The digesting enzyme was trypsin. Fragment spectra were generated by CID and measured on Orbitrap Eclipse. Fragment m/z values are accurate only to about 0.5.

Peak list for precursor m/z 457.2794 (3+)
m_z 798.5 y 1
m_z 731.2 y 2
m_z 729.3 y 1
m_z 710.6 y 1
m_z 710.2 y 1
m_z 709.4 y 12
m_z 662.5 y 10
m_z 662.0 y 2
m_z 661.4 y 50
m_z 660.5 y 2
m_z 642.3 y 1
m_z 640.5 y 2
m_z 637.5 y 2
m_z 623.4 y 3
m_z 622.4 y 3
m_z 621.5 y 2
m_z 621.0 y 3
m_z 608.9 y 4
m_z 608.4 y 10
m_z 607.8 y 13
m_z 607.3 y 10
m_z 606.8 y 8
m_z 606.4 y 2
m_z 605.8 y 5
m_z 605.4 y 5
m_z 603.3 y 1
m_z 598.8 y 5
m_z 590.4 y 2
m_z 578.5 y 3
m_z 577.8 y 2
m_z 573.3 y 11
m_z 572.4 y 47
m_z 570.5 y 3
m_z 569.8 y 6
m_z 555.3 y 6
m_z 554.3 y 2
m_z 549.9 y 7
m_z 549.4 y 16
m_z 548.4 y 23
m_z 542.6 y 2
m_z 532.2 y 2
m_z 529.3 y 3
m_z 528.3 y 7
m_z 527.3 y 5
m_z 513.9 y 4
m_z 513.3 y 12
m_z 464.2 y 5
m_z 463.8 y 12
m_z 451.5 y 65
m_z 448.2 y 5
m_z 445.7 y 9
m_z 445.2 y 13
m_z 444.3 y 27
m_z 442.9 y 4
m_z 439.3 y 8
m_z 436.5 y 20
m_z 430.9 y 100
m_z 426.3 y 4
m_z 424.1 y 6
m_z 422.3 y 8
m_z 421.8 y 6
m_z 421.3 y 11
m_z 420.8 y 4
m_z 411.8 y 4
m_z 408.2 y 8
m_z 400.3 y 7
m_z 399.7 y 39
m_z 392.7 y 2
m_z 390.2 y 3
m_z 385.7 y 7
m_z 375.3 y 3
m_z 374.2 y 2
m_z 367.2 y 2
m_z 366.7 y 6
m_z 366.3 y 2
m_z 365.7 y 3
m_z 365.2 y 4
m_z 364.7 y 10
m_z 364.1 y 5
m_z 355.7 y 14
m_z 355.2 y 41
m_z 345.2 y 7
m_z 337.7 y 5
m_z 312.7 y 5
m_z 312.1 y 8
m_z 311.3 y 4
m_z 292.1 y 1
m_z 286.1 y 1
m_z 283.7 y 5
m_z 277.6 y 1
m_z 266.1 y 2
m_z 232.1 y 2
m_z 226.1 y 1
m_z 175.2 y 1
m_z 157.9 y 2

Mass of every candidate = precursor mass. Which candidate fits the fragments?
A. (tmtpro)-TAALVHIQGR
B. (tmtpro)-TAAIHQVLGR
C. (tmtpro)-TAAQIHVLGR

(tmtpro)-TAAIHQVLGR, candidate B.

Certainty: 99%
Ion assignments:
- y2, 232.1
- y3, 345.2
- y6^2, 355.2
- b5^2, 399.7
- y7^2, 411.8
- y4-18, 426.3
- y4, 444.3
- parent-18^3, 451.5
- b6^2, 463.8
- b7^2, 513.3
- b3, 548.4
- b8^2, 569.8
- y5, 572.4
- y5 iso1, 573.3
- b4, 661.4
- y6, 709.4
- y6 iso1, 710.2
- b5, 798.5